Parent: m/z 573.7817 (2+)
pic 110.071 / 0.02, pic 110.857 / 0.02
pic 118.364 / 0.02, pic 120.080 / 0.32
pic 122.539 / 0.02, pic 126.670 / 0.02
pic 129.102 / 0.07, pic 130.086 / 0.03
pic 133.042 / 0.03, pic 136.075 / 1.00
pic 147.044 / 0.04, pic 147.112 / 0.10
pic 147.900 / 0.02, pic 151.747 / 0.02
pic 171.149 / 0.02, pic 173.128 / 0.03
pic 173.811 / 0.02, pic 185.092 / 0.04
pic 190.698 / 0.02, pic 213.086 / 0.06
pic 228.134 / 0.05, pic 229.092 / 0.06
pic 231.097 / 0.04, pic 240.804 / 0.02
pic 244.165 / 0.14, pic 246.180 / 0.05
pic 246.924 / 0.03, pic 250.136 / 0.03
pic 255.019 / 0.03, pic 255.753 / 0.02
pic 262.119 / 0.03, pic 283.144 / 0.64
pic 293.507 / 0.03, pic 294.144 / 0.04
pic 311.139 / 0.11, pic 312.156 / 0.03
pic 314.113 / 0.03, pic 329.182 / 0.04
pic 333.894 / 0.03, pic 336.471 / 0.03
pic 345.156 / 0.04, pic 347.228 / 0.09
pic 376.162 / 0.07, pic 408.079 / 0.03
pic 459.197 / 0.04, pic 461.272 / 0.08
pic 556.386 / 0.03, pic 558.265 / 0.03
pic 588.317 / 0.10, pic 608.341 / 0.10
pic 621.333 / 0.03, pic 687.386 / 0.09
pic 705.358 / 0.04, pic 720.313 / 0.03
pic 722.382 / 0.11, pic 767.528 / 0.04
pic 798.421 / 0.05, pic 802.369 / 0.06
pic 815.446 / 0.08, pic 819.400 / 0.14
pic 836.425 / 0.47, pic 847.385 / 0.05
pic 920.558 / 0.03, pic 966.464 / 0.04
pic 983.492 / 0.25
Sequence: YFNNFNTVK
Assignment confidence: secure, 99%
Mods: none
Chemical formula: C54H75N13O15
From protein: Transcriptional regulator, XRE family (Fjoh_4208, A5FC55)
Residues: 71-79
Protein's organism: Flavobacterium johnsoniae
Observed mass: 1145.549 Da
Stretches of unproven order: none
What each peak is:
- 136.075: immonium Y
- 283.144: a2
- 836.425: y7
- 120.080: immonium F
- 983.492: y8
- 819.400: y7-NH3
- 722.382: y6
- 311.139: b2
- 147.112: y1
- 608.341: y5
- 347.228: y3
- 461.272: y4
- 129.102: y1-H2O
- 376.162: int FNN
- 229.092: int NN
- 246.180: y2
- 966.464: y8-NH3
- 705.358: y6-NH3
- 130.086: y1-NH3
- 262.119: int FN

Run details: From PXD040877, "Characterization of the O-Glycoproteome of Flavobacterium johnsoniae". The sample is from Flavobacterium johnsoniae UW101. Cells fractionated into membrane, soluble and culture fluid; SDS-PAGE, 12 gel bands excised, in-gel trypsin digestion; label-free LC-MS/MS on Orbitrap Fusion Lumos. Recorded for this sample: strain: UW101; extract: SDS-PAGE gel bands, trypsin digest. Protein cleavage by trypsin. Data were collected on Orbitrap Fusion Lumos.